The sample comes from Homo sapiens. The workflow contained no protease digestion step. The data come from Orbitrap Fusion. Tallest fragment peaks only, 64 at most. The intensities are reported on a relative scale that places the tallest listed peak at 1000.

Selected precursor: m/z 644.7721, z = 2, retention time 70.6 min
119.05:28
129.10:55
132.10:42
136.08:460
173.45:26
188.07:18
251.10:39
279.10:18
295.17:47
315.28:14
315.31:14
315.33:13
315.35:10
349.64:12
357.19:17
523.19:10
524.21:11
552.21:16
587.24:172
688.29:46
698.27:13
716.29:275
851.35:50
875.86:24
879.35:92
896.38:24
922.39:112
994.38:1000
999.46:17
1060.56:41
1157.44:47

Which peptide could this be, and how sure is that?
1. (+42.01)-GTRDDEYDYL | secure

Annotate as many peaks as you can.
132.10 y1, 136.08 imm(Y), 251.10 internal YD-CO, 279.10 internal YD, 295.17 y2, 349.64 b6-H2O²⁺, 357.19 b3, 587.24 b5, 688.29 a6, 698.27 b6-H2O, 716.29 b6, 851.35 a7, 879.35 b7, 994.38 b8, 1157.44 b9

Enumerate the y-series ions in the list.
y1 and y2.

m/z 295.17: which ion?
The ion at m/z 295.17 is y2, corresponding to the last 2 residues (YL), charge 1+.

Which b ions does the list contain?
b3, b5, b6, b7, b8 and b9.